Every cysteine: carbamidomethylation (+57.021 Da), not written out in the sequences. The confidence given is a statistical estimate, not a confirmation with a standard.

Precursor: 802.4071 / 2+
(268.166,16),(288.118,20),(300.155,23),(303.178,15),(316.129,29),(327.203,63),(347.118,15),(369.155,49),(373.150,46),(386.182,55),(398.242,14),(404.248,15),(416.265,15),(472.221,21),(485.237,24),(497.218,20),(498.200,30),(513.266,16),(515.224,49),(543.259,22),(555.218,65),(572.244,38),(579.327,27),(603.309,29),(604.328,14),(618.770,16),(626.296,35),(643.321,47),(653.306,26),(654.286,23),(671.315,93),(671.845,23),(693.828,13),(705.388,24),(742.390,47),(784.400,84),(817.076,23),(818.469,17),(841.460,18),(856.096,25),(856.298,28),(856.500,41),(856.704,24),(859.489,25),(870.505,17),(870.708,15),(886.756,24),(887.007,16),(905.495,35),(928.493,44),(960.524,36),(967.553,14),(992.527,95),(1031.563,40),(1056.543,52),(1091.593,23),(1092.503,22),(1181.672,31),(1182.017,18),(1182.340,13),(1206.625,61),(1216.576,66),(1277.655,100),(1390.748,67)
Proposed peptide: EAVCLATGGPGIVFGR
Match confidence: 60%
Neutral mass: 1602.800 Da
Explained peaks: [(300.16, "b3"), (626.30, "b6-H2O"), (859.49, "y9"), (960.52, "y10"), (1031.56, "y11")]

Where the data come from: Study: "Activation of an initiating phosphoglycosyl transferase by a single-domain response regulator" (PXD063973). Taxon: Myxococcus xanthus DK 1622. The sample: strain: DK1622 background; material: cells. Peptides were generated by digestion with trypsin. The instrument was Orbitrap Exploris 480, and the fragmentation method was HCD.